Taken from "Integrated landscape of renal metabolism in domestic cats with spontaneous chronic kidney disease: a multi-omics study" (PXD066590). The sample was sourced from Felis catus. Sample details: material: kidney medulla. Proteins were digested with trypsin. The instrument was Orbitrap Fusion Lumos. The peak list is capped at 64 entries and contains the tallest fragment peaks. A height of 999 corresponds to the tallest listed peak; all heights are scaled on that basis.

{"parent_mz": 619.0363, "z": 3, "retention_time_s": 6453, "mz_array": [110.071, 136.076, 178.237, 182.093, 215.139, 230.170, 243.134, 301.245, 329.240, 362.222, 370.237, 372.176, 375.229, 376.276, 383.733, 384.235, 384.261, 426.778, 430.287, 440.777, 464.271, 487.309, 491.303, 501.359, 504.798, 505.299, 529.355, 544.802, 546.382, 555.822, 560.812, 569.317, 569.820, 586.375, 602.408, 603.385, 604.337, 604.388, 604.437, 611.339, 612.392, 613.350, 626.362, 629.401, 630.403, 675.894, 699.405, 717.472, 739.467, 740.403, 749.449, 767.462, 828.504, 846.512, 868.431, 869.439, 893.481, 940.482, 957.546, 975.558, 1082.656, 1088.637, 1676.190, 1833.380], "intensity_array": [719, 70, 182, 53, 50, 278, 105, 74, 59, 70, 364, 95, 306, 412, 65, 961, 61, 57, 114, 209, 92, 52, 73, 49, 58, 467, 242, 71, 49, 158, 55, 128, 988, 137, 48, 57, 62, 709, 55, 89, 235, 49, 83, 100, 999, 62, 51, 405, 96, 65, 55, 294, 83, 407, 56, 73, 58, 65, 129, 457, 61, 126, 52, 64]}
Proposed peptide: (+229.16)-VTVTHLEEIVEK(+229.16) [0.99]
PTMs: a TMT 6/10/11-plex tag on the N-terminus and a TMT 6/10/11-plex tag on K12 | Calculated mass: 1854.0868 Da | Precursor mass error: +0.1 ppm | Backbone bonds with an ion: 11 of 11 | Measured neutral mass: 1854.087 Da
Annotated peaks: [(110.071, "immonium H"), (215.139, "int. LE-CO"), (230.170, "cleaved tag"), (243.134, "int. LE"), (301.245, "a1"), (329.240, "b1"), (372.176, "int. LEE"), (375.229, "b5-H2O 2+"), (376.276, "y1"), (384.235, "b5 2+"), (430.287, "b2"), (440.777, "b6 2+"), (487.309, "y2-H2O"), (501.359, "a3"), (505.299, "b7 2+"), (529.355, "b3"), (560.812, "b8-H2O 2+"), (569.820, "b8 2+"), (586.375, "y3-H2O"), (602.408, "a4"), (604.388, "y3"), (612.392, "b4-H2O"), (613.350, "y8 2+"), (626.362, "b9 2+"), (630.403, "b4"), (675.894, "b10 2+"), (717.472, "y4"), (739.467, "a5"), (749.449, "b5-H2O"), (767.462, "b5"), (828.504, "y5-H2O"), (846.512, "y5"), (957.546, "y6-H2O"), (975.558, "y6"), (1088.637, "y7")]